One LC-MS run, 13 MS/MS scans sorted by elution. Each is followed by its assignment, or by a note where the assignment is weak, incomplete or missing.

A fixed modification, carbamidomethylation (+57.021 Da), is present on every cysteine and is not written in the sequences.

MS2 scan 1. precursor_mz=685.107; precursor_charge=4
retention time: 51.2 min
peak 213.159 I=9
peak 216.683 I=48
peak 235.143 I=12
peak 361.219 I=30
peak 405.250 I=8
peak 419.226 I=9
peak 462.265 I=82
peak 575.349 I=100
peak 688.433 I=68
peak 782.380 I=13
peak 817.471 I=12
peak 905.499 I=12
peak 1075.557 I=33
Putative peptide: IKYVSGGQAMRN(+0.98)QQVGNSEIITSVR at M+1
Estimated probability: 45%
Competing matches: IKYVSGGQAMRNQQ(+0.98)VGNSEIITSVR at M+1, 10%; IKYVSGGQAMRNQ(+0.98)QVGNSEIITSVR at M+1, 10%; IKYVSGGQ(+0.98)AMRNQQVGNSEIITSVR at M+1, 10%
Measured neutral mass: 2736.399 Da (M+1 peak)
Annotation under the best match:
y3: 361.219
y4: 462.265
y5: 575.349
y6: 688.433
y7: 817.471
y10: 1075.557
b3: 405.250

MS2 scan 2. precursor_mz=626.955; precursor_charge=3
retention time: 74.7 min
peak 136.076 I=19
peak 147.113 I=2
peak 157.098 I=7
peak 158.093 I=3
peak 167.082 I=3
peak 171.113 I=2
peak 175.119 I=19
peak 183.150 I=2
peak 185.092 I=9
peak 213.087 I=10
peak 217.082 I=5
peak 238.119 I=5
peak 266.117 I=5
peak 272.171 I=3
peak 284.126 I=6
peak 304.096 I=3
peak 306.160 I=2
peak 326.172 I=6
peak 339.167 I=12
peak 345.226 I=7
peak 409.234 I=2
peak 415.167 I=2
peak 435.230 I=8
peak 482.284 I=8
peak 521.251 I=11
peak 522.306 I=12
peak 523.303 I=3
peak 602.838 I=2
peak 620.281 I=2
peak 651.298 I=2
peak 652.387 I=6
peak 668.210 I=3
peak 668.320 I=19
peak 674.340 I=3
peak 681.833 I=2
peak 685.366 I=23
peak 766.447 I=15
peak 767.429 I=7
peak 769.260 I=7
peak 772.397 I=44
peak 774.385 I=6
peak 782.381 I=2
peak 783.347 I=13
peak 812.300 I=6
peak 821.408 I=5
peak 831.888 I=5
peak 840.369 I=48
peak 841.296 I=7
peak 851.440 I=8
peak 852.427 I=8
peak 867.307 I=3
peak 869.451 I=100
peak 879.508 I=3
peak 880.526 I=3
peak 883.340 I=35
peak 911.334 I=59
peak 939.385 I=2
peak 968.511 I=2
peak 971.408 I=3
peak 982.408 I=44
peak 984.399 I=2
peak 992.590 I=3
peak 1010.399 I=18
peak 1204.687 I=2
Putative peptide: TDDNAETAAVPSYSFIR plus a sodium ion in place of a proton (+21.982 Da), site not determined
Estimated probability: 90%
Measured neutral mass: 1877.843 Da
Annotation:
y1: 175.119
y4: 522.306
y5: 685.366
y6: 772.397
y7: 869.451
y7++: 435.230
y8: 968.511
y12++: 681.833
y14++: 774.385
y15++: 831.888
b2: 217.082
b6: 668.210
b7: 769.260
b9: 911.334
b10: 1010.399
y1-NH3: 158.093
y7-H2O: 851.440
y7-NH3: 852.427
a9: 883.340
a10: 982.408
int PS-CO: 157.098
int PS-H2O: 167.082
int AV: 171.113
int PS: 185.092
Y immonium: 136.076

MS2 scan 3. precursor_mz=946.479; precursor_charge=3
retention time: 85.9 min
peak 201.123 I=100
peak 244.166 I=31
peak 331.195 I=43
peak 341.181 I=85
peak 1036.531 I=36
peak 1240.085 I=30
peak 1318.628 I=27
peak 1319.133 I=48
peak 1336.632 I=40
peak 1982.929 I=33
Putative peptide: TVSAVNIAVWSEDKGQDDLKWYSPK at M+1
Estimated probability: 40%
Competing matches: TVSAVN(+0.98)IAVWSEDKGQDDLKWYSPK, 20%
The extra dalton could be deamidation or an isotope peak.
Measured neutral mass: 2836.415 Da (M+1 peak)
Annotation under the best match:
y2: 244.166
y3: 331.195
y8: 1036.531
y11: 1336.632
y23++: 1318.628
b2: 201.123
b4-H2O: 341.181
y23++ M+1: 1319.133

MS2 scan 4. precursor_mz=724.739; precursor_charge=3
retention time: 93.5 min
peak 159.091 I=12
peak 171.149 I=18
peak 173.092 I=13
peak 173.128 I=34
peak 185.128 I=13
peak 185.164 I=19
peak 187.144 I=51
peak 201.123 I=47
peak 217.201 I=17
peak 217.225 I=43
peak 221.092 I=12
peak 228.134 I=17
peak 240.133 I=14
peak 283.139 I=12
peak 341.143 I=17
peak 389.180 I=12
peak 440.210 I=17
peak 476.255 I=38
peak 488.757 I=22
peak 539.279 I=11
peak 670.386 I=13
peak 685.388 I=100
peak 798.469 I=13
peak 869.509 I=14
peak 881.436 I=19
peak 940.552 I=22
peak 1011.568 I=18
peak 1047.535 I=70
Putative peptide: TNVKVTFEGALAAALPENVVK at M+1
Estimated probability: 90%
Modified residues: none
Calculated mass: 2170.1998 Da
Measured neutral mass: 2171.195 Da (M+1 peak)
Annotation:
y3++: 173.128
y6: 685.388
y7: 798.469
y8: 869.509
y9: 940.552
y10: 1011.568
b9++: 488.757
b10: 1047.535
int AL: 185.128
int VT: 201.123
int PEN: 341.143
int PENV: 440.210
int PENVV: 539.279

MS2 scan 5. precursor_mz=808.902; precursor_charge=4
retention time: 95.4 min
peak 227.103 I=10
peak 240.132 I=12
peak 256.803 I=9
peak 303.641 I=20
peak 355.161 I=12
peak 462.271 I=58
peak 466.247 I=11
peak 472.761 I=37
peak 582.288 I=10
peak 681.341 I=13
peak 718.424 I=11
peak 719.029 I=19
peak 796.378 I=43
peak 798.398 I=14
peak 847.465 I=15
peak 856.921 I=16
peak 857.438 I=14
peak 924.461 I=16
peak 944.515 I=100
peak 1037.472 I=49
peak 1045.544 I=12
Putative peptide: RFFMVDKQGLLFDDMDDLTPEQKPFAK at M+1
Estimated probability: 90%
Modified residues: none
Calculated mass: 3230.5780 Da
Measured neutral mass: 3231.579 Da (M+1 peak)
Annotation:
y4: 462.271
y6: 718.424
y7: 847.465
y8: 944.515
y8++: 472.761
b4: 582.288
b5: 681.341
b6: 796.378
b7: 924.461
b14++: 856.921
b17++: 1037.472
int PE: 227.103
int PEQ: 355.161

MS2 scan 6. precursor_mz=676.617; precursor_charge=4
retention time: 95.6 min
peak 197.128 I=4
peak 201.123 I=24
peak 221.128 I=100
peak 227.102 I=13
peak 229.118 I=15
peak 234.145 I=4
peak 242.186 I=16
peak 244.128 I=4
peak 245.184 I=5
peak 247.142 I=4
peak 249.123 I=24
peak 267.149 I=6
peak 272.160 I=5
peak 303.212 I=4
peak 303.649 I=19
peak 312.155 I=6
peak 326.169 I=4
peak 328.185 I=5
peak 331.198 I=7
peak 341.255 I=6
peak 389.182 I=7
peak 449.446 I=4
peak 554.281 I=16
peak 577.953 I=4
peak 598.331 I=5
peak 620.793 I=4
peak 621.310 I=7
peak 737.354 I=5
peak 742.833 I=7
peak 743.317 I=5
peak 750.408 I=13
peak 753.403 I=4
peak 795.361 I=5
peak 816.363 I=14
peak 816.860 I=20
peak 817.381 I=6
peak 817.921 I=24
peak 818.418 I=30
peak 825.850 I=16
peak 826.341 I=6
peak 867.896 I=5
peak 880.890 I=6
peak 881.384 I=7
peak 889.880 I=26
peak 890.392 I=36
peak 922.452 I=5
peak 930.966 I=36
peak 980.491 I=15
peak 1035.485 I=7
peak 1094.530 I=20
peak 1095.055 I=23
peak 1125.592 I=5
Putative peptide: LKVFVGSEHTHAAQQ(+0.98)PEVLDITGLI
Estimated probability: 60%
Competing matches: LKVFVGSEHTHAAQ(+0.98)QPEVLDITGLI, 20%
These differ only in where the modification sits.
Measured neutral mass: 2702.439 Da
Annotation under the best match:
y2: 245.184
b2: 242.186
b3: 341.255
b14++: 753.403
b15++: 817.921
b17++: 930.966
b18++: 980.491
b17-NH3++: 922.452
b15++ M+1: 818.418

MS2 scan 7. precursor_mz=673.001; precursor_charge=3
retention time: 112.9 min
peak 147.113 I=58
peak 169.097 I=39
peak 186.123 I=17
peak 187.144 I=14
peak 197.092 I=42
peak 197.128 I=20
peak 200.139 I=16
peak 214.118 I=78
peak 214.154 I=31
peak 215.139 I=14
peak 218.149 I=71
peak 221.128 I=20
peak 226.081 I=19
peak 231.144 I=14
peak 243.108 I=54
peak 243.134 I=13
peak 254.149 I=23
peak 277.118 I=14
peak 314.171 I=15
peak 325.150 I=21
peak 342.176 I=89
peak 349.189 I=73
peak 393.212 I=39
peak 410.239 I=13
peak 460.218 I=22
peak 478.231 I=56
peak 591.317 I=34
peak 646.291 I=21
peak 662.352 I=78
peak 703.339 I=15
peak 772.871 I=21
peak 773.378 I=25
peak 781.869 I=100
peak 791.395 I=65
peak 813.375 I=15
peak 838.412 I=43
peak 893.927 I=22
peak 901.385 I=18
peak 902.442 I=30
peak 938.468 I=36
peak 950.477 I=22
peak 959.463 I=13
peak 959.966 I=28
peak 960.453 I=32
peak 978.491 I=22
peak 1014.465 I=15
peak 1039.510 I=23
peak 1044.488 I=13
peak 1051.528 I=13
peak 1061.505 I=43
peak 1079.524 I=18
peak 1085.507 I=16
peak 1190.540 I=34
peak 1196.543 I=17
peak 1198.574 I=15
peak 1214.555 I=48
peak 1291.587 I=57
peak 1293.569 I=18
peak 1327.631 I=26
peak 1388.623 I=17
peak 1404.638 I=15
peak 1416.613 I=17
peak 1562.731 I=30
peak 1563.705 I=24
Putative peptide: VNQIGTLTETFEAIEMAK with a sodium ion in place of a proton (+21.982 Da) (unlocalised)
Estimated probability: 90%
Measured neutral mass: 2015.981 Da
Annotation:
y1: 147.113
y2: 218.149
y3: 349.189
y4: 478.231
y5: 591.317
y6: 662.352
y7: 791.395
y8: 938.468
y9: 1039.510
y10: 1190.540
y11: 1291.587
y11++: 646.291
y14: 1562.731
y14++: 781.869
y15++: 838.412
y16++: 902.442
y17++: 959.463
b2: 214.118
b3: 342.176
b9: 978.491
b10: 1079.524
y2-H2O: 200.139
y4-H2O: 460.218
y7-H2O: 773.378
y14-H2O++: 772.871
y16-NH3++: 893.927
b2-NH3: 197.092
b3-NH3: 325.150
a2: 186.123
int TL-CO: 187.144
int TL-H2O: 197.128
int TL: 215.139
int NQ: 243.108
int IE: 243.134
int FE: 277.118
int EAI: 314.171
y17++ M+1: 959.966

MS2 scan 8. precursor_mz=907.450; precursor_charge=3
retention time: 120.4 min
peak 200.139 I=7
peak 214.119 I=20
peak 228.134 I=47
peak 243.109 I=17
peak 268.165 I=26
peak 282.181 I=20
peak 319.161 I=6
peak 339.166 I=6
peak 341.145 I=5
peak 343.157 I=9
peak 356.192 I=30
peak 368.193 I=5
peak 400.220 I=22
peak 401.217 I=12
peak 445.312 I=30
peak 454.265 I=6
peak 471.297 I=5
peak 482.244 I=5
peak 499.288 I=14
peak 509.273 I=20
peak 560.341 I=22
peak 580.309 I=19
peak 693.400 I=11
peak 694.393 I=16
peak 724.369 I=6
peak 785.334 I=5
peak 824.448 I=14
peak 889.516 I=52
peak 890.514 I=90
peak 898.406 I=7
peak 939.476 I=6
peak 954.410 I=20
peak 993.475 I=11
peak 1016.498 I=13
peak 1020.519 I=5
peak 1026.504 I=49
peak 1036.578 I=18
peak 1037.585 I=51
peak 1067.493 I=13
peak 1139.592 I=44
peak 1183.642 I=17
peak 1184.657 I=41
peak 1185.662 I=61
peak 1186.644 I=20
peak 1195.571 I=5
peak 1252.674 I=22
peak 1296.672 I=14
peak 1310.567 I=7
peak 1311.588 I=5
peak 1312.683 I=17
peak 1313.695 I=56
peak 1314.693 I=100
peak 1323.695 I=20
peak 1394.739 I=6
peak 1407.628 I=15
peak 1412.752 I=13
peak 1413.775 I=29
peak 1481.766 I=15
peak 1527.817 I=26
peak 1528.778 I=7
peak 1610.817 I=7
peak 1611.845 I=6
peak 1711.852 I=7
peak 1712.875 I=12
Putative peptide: IPAIVAKLEDDFPDQLDDLESGYR at M+1
Estimated probability: 80%
Measured neutral mass: 2719.328 Da (M+1 peak)
Annotation:
y4: 482.244
y6: 724.369
y8: 954.410
y9: 1067.493
y10: 1195.571
y11: 1310.567
y12: 1407.628
b3: 282.181

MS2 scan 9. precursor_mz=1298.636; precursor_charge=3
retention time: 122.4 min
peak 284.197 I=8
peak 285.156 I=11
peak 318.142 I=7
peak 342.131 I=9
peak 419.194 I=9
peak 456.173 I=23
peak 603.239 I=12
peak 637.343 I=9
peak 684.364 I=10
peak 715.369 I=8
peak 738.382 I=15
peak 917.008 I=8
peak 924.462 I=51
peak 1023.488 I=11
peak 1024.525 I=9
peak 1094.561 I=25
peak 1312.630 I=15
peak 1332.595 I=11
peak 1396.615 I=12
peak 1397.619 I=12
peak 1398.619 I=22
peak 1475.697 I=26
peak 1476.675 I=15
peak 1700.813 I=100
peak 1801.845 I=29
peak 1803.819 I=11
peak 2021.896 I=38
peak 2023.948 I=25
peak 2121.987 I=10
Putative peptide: LGINPYGLGTIAPDENFVGYTPQYSMAVWTGYKNR at M+1
Estimated probability: 85%
Modified residues: none
Calculated mass: 3891.8930 Da
Measured neutral mass: 3892.886 Da (M+1 peak)
Annotation:
y5: 637.343
y6: 738.382
y7: 924.462
y9: 1094.561
y11: 1312.630
y12: 1475.697
y14: 1700.813
y15: 1801.845
y24++: 1397.619
b3: 284.197
b7: 715.369
int PYG: 318.142
int PDENF: 603.239

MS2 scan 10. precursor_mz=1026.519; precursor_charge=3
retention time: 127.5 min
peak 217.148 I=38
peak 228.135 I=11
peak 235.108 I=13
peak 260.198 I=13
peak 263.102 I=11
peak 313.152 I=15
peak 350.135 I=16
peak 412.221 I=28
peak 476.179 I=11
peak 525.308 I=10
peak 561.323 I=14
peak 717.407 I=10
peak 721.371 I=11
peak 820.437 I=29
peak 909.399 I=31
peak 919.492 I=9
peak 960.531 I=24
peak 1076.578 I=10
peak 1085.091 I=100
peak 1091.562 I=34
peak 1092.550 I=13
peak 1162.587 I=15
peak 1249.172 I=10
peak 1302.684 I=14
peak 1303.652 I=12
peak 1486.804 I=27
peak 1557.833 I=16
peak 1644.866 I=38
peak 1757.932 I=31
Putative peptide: SFDSGSTNLPSQVLSAALNLDKDGVSDVIK
Estimated probability: 90%
Modified residues: none
Calculated mass: 3076.5564 Da
Measured neutral mass: 3076.535 Da
Annotation:
y2: 260.198
y5: 561.323
y7: 717.407
y9: 960.531
y12: 1302.684
y14: 1486.804
y15: 1557.833
y16: 1644.866
y17: 1757.932
y21++: 1085.091
y24++: 1249.172
b2: 235.108
b3: 350.135
b9: 909.399
y21-NH3++: 1076.578
b5-H2O: 476.179
int NL: 228.135
int FD: 263.102

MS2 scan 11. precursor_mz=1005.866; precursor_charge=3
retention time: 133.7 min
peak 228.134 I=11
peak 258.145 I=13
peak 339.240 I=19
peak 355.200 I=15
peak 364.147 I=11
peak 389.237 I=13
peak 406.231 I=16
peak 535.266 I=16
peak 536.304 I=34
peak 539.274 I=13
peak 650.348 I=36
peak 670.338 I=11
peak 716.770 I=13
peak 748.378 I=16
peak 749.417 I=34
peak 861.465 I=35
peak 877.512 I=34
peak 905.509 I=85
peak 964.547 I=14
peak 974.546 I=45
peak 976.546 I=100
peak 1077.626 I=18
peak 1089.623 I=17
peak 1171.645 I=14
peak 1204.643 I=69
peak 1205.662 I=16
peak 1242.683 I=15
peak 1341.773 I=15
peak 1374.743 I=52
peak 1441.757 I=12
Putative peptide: GLTTPGMTVSLLNIDQDGNLLLNVETGTK at M+1
Estimated probability: 55%
Measured neutral mass: 3014.576 Da (M+1 peak)
Annotation:
y4: 406.231
y5: 535.266
y7: 748.378
y8: 861.465
y9: 974.546
b12: 1171.645
b4-H2O: 355.200

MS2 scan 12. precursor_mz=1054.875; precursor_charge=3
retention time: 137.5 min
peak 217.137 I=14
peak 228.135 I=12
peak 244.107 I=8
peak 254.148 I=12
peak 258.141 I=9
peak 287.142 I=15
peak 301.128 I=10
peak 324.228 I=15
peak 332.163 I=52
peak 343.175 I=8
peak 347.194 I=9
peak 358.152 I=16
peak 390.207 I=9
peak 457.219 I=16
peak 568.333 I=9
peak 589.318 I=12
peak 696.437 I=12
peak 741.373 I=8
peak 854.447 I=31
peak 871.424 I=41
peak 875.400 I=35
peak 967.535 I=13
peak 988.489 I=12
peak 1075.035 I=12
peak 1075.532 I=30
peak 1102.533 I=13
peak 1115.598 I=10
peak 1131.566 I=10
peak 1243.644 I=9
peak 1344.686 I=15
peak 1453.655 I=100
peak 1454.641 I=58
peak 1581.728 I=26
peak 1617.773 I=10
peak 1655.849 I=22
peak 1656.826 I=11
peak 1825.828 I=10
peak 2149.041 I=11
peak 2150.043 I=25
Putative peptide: SLMINWGVIPILTE(+14.02)KPASTDDMFEIAEK
Estimated probability: 35%
Measured neutral mass: 3161.603 Da
Annotation:
y3: 347.194
y5: 589.318
y13: 1453.655
y14: 1581.728
y16: 1825.828
y19: 2149.041
y19++: 1075.035
y20++: 1131.566
b3: 332.163
y2-H2O: 258.141
int IPI: 324.228
int WGV: 343.175
int NWGV: 457.219
int PILTE(+14.02): 568.333
y19++ M+1: 1075.532
y19 M+1: 2150.043

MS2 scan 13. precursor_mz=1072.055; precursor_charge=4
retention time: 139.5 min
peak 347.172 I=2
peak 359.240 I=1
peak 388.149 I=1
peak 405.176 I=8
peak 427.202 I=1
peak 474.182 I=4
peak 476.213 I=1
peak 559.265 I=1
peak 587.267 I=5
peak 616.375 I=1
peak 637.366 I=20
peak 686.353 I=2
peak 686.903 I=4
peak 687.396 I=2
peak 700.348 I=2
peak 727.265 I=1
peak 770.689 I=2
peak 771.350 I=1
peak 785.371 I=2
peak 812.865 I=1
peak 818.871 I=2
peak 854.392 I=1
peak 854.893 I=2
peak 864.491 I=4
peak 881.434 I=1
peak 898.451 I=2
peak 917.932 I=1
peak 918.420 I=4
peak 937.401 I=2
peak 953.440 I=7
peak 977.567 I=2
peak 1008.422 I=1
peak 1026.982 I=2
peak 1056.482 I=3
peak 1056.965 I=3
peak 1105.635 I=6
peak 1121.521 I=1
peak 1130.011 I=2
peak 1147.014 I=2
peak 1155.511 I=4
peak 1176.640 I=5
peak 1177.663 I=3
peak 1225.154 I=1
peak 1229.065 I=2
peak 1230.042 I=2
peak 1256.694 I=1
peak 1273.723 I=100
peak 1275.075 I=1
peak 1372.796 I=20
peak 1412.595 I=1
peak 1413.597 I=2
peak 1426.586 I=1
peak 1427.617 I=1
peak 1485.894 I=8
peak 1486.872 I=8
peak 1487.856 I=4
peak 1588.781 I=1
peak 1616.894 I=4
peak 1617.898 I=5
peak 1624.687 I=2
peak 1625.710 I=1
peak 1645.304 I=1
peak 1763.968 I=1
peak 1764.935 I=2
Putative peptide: VLPTPMMNIINGGSHSDAPIAFQEFM(+15.99)IVPAGAPTFKEALR at M+1
Estimated probability: 40%
Competing matches: VLPTPMMNIIN(+0.98)GGSHSDAPIAFQEFM(+15.99)IVPAGAPTFKEALR, 15%
The extra dalton could be deamidation or an isotope peak.
Measured neutral mass: 4284.191 Da (M+1 peak)
Annotation under the best match:
y3: 359.240
y5: 616.375
y7: 864.491
y15: 1616.894
y16: 1763.968
y21++: 1176.640
y22++: 1225.154
y15 M+1: 1617.898

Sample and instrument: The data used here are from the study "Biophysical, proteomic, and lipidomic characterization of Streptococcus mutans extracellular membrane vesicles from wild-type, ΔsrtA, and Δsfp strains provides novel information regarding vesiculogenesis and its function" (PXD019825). Sample organism: Streptococcus mutans serotype C. Conditions of this sample: material: cytoplasmic membrane; medium: Terleckyj defined medium; genotype: sfp deletion. The proteins underwent trypsin digestion. Spectra were acquired on Q Exactive HF.